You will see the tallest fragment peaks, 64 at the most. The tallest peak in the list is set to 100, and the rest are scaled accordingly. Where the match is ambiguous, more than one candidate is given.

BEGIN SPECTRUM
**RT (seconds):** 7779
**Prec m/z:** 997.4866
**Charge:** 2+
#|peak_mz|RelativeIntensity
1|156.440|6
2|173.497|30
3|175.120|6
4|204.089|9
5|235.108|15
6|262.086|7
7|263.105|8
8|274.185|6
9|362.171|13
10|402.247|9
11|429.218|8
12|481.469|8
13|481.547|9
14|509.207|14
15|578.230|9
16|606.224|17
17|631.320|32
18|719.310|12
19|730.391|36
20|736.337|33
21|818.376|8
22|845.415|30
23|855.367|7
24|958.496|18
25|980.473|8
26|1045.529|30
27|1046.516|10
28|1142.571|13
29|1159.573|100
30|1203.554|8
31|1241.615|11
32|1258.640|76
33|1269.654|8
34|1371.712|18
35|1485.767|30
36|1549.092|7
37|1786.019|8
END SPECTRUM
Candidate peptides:
#1 DFVM[Oxidation]NLVNSLDVGGDNIR (99%)
Molecular formula: C84H136N24O30S | Calculated monoisotopic mass: 1992.9575 Da | Intensity explained: 77% | Backbone bonds with an ion: 13 of 17 | Residues whose order the peaks leave open: D1-F2, G13-D15, N16-I17
Assignments: 175.120 = y1; 235.108 = a2; 262.086 = int. M[Oxidation]N; 263.105 = b2; 362.171 = b3; 402.247 = y3; 509.207 = b4; 606.224 = b5-NH3; 631.320 = y6; 719.310 = b6-NH3; 730.391 = y7; 736.337 = b6; 818.376 = b7-NH3; 845.415 = y8; 958.496 = y9; 1045.529 = y10; 1159.573 = y11; 1241.615 = y12-NH3; 1258.640 = y12; 1371.712 = y13; 1485.767 = y14

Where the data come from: Sampled organism(s): Sus scrofa. Digestion of the proteins employed trypsin. Instrument = Orbitrap Fusion.